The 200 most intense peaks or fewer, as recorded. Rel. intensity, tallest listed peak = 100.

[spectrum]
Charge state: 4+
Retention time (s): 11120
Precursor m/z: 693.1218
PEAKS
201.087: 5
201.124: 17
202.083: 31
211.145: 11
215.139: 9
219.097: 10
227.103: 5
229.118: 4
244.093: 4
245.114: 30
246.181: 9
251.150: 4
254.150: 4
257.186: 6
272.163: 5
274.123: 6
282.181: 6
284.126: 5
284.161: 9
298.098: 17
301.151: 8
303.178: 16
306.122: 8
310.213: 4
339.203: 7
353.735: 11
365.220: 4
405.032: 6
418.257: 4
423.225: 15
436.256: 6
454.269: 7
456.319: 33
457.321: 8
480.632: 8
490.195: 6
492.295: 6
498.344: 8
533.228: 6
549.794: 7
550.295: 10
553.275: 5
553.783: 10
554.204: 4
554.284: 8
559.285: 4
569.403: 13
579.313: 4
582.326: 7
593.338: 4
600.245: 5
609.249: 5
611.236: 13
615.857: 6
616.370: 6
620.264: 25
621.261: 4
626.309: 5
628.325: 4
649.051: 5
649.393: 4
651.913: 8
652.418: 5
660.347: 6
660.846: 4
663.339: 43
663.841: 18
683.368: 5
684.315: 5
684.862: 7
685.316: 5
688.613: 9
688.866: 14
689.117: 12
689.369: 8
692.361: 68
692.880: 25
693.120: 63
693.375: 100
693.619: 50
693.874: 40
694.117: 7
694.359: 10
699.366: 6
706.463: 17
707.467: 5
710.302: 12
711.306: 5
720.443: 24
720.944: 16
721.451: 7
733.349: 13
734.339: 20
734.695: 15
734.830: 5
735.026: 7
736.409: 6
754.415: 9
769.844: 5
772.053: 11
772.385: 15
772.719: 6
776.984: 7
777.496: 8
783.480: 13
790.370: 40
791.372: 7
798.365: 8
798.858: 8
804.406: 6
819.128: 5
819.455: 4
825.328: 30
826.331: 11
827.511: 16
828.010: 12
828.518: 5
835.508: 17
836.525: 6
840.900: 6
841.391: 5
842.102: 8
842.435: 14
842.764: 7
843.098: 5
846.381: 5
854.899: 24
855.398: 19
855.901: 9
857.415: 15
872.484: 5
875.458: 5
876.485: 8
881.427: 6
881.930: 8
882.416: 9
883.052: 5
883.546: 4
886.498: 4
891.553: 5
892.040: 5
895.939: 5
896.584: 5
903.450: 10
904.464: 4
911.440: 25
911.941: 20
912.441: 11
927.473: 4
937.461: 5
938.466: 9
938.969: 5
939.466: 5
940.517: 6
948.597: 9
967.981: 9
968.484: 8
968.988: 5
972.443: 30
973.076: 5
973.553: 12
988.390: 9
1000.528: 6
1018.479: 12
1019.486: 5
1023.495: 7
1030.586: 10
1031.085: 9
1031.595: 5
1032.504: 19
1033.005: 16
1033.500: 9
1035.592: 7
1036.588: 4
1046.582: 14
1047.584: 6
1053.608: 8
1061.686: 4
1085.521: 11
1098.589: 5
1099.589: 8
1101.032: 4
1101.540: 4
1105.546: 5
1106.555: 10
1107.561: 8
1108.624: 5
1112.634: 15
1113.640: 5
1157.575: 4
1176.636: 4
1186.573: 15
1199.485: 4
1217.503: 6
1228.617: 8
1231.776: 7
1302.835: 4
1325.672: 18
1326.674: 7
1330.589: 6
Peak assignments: {"246.181": "y2", "298.098": "b2", "306.122": "b5^2+", "310.213": "int PLV", "353.735": "y6^2+", "418.257": "y7^2+", "456.319": "y4", "457.321": "y4 isotope", "480.632": "y13^3+", "569.403": "y5", "600.245": "b10-18^2+", "609.249": "b10^2+", "611.236": "b5", "649.051": "y17^3+", "651.913": "y12^2+", "652.418": "y12^2+ isotope", "688.613": "parent-18^4+", "688.866": "parent-17^4+", "689.117": "parent-17^4+ isotope", "689.369": "parent-17^4+ 2nd isotope", "693.120": "parent^4+", "693.375": "parent^4+ isotope", "706.463": "y6", "707.467": "y6 isotope", "710.302": "b6", "711.306": "b6 isotope", "720.443": "y13^2+", "720.944": "y13^2+ isotope", "721.451": "y13^2+ 2nd isotope", "769.844": "b13^2+", "772.053": "b20^3+", "772.385": "b20^3+ isotope", "772.719": "b20^3+ 2nd isotope", "776.984": "y14^2+", "798.365": "b14^2+", "804.406": "b21^3+", "825.328": "b7", "826.331": "b7 isotope", "827.511": "y15^2+", "828.010": "y15^2+ isotope", "828.518": "y15^2+ 2nd isotope", "835.508": "y7", "842.102": "b22^3+", "842.435": "b22^3+ isotope", "842.764": "b22^3+ 2nd isotope", "843.098": "b22^3+ 3rd isotope", "846.381": "b15-17^2+", "854.899": "b15^2+", "855.398": "b15^2+ isotope", "855.901": "b15^2+ 2nd isotope", "911.440": "b16^2+", "911.941": "b16^2+ isotope", "912.441": "b16^2+ 2nd isotope", "948.597": "y8", "967.981": "b17^2+", "968.484": "b17^2+ isotope", "968.988": "b17^2+ 2nd isotope", "973.076": "y17^2+", "988.390": "b8", "1023.495": "b18-18^2+", "1030.586": "y18^2+", "1031.085": "y18^2+ isotope", "1031.595": "y18^2+ 2nd isotope", "1032.504": "b18^2+", "1033.005": "b18^2+ isotope", "1033.500": "b18^2+ 2nd isotope", "1061.686": "y9", "1101.032": "b19^2+", "1101.540": "b19^2+ isotope", "1108.624": "y20^2+", "1157.575": "b20^2+", "1199.485": "b10-18", "1217.503": "b10", "1231.776": "y11", "1330.589": "b11"}
Best match: HC(+57.02)QQGVDYQTIHAGLLIEHLPLVK
Estimated confidence: confident, 99%
Alternatives: nothing close
Molecular formula: C124H197N35O35S | Bonds covered: 20 of 23 | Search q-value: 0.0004 | Order taken from the database: H1-C2, V23-K24

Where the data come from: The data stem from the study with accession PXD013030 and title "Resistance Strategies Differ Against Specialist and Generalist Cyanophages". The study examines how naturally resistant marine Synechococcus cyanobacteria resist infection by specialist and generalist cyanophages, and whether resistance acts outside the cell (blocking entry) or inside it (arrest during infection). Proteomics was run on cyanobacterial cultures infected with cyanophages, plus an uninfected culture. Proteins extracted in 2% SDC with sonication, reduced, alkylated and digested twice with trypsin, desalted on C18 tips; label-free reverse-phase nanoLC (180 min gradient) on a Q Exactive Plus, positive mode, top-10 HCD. Sample conditions: organism: Synechococcus; treatment: cyanophage infection. The proteins were cleaved with trypsin. Fragmentation used: HCD.